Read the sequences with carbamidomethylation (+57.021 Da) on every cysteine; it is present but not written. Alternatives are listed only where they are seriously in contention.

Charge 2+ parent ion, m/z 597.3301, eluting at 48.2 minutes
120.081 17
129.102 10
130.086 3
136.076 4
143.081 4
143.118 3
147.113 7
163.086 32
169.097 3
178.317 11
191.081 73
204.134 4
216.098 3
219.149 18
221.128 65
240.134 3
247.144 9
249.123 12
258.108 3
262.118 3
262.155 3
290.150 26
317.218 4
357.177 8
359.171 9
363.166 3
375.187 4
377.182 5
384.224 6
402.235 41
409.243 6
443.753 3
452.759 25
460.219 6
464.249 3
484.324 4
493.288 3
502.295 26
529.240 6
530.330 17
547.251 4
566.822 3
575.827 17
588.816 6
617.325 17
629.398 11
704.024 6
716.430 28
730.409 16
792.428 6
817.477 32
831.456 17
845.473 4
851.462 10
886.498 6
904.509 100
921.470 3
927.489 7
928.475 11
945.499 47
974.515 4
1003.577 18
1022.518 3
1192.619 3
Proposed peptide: (+43.01)-FVSTSVKPTGK, probable, 85%
Mods: carbamylation on the N-terminus
Elemental formula: C53H88N14O17
Calculated mass: 1192.6452 Da
Precursor mass error: +0.4 ppm
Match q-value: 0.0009
Neutral mass: 1192.646 Da
Identified fragments: 120.08 is imm(F), 129.10 is y1-H2O, 130.09 is y1-NH3, 147.11 is y1, 163.09 is a1, 191.08 is b1, 204.13 is y2, 262.16 is a2, 290.15 is b2, 359.17 is b3-H2O, 375.19 is internal VSTS, 377.18 is b3, 384.22 is y4-H2O, 402.24 is y4, 409.24 is y8^2, 443.75 is y9-H2O^2, 452.76 is y9^2, 460.22 is b4-H2O, 493.29 is y10-H2O^2, 502.30 is y10^2, 530.33 is y5, 547.25 is b5-H2O, 588.82 is precursor-NH3^2, 629.40 is y6, 716.43 is y7, 792.43 is b7, 817.48 is y8, 886.50 is y9-H2O, 904.51 is y9, 1003.58 is y10

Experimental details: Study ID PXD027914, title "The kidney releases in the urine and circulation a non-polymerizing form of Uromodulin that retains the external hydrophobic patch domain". Sample conditions: organism: Homo sapiens; method: Orbitrap Fusion Lumos, trypsin digest, EThcD. The proteins were cleaved with trypsin. Fragmentation was carried out by HCD.